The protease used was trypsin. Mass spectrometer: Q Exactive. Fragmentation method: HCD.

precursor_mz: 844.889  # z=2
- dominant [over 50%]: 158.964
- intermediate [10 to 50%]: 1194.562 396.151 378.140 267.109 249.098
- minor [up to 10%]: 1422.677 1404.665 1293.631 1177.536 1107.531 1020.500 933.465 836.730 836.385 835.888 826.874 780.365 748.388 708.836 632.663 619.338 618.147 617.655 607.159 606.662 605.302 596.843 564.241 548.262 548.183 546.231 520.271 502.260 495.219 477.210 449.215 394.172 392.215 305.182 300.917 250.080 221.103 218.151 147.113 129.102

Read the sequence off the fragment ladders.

Precursor (2+) at m/z 844.889: neutral mass 1687.763 Da.

Start at 19.018 (water plus a proton) and follow the y series from the C-terminus:
y1 147.113: +128.095 = K
y2 218.151: +71.038 = A
y3 305.182: +87.031 = S
y4 392.215: +87.033 = S
y5 520.271: +128.056 = Q
y6 619.338: +99.067 = V
y7 748.388: +129.050 = E
y9 933.465: +185.077 = a gap, perhaps A + N, or G + Q
y10 1020.500: +87.035 = S
y11 1107.531: +87.031 = S
y12 1194.562: +87.031 = S
y13 1293.631: +99.069 = V
y14 1422.677: +129.046 = E
Beyond the last y ion, up to the whole peptide (MH+): 266.09 = a gap, perhaps E + H

Here is the b series, read from the N-terminus and starting from a proton (1.007):
b2 267.109: +266.102 = a gap, perhaps E + H
b3 396.151: +129.042 = E
b4 495.219: +99.068 = V

Together the steps give <gap 266.102>EVSSS<gap 185.077>EVQSSAK, with each open stretch written as its mass.

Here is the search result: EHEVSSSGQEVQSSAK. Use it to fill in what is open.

- EH: calculated 266.102, observed 266.102
- GQ: calculated 185.080, observed 185.077
Peptide mass: 1687.765 Da (calculated).

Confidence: 99%
Fragment assignments: y1 +K at 147.11; y2 +A at 218.15; y3 +S at 305.18; y4 +S at 392.22; y5 +Q at 520.27; y6 +V at 619.34; y7 +E at 748.39; y9 +GQ at 933.47; y10 +S at 1020.50; y11 +S at 1107.53; y12 +S at 1194.56; y13 +V at 1293.63; y14 +E at 1422.68; y15++ +H at 780.37; b2 +EH at 267.11; b3 +E at 396.15; b4 +V at 495.22; y1-H2O at 129.10; y5-H2O at 502.26; y12-NH3 at 1177.54; y14-H2O at 1404.67; b2-H2O at 249.10; b3-H2O at 378.14; b4-H2O at 477.21; b5-H2O at 564.24; prec-H2O++ at 835.89; prec-NH3++ at 836.39